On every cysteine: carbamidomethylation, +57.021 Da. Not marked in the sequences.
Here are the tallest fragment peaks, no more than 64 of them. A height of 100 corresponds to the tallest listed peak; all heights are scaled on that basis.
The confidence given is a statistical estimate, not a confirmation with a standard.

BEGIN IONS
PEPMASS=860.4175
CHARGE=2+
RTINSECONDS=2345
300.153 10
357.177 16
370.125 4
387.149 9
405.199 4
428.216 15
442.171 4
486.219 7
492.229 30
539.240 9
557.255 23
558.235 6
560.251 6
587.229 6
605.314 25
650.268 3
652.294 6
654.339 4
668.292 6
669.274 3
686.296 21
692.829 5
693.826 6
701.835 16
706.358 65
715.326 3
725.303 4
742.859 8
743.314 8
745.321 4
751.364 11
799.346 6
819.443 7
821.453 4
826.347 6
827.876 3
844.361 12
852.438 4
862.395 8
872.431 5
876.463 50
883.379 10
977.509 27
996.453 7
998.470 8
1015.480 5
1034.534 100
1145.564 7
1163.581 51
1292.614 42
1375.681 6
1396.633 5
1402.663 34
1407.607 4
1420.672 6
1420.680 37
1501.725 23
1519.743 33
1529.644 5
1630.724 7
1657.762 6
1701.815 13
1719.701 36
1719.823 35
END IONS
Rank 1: AEVQEEGTGITLSEEK (confident, 99%)
Elemental formula: C71H118N18O31 | Theoretical neutral mass: 1718.8210 Da | Error: -0.3 ppm | Cleavages seen: 12 of 15 | Precursor neutral mass: 1718.820 Da | Residues the ladder does not order: A1-E2, E14-K16
Annotated peaks:
300.153	b3
357.177	int(EVQ)
387.149	int(QEE)
405.199	y3
428.216	b4
486.219	int(EVQE)
492.229	y4
539.240	b5-H2O
557.255	b5
605.314	y5
668.292	b6-H2O
669.274	b6-NH3
686.296	b6
701.835	y13-H2O++
706.358	y6
715.326	a7
725.303	b7-H2O
743.314	b7
751.364	y14-H2O++
819.443	y7
826.347	b8-H2O
844.361	b8
876.463	y8
883.379	b9-H2O
977.509	y9
996.453	b10-H2O
1034.534	y10
1145.564	y11-H2O
1163.581	y11
1292.614	y12
1402.663	y13-H2O
1420.680	y13
1501.725	y14-H2O
1519.743	y14
1719.823	p

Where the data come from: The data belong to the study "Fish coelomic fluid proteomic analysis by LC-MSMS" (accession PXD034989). Digest: trypsin. MS instrument: timsTOF Pro.